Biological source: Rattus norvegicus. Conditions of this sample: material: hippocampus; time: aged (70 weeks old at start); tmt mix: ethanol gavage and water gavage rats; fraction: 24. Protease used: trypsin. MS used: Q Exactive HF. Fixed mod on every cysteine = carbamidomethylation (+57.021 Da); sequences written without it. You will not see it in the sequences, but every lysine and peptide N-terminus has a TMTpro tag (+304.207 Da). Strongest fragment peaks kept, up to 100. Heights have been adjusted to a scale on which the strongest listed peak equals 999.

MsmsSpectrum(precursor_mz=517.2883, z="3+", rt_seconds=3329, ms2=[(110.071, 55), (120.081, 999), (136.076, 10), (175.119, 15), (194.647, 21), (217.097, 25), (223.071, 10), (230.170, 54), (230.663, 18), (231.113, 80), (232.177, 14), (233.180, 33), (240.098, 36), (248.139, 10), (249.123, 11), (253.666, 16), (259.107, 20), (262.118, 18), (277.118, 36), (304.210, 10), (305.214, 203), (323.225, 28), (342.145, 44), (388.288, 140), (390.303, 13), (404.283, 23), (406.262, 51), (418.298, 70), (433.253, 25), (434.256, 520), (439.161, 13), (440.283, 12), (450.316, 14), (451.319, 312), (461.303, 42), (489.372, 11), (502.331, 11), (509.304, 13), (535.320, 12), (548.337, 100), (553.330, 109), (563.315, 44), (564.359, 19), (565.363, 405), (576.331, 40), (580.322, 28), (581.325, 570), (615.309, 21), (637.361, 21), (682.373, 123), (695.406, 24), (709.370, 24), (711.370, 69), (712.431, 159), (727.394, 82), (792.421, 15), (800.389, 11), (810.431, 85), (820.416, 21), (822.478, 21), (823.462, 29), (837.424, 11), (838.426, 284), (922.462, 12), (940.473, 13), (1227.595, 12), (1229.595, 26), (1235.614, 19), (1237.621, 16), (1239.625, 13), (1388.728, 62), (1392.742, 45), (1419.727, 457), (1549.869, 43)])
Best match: EFEQFNK
Certainty: 98%
PTMs: only the fixed ones
Elemental formula: C59[13C]14H110N12[15N]4O20
Precursor neutral mass: 1548.843 Da
Residues whose order the peaks leave open: E3-Q4
Identified fragments: 120.081 -> imm F; 249.123 -> int(FE-28); 259.107 -> int(FE-18); 262.118 -> int(FN); 277.118 -> int(FE); 305.214 -> intact tag; 406.262 -> a1; 434.256 -> b1; 451.319 -> y1; 548.337 -> y2-17; 553.330 -> a2; 563.315 -> b2-18; 565.363 -> y2; 581.325 -> b2; 682.373 -> a3; 695.406 -> y3-17; 712.431 -> y3; 810.431 -> a4; 820.416 -> b4-18; 822.478 -> y4-18; 823.462 -> y4-17; 838.426 -> b4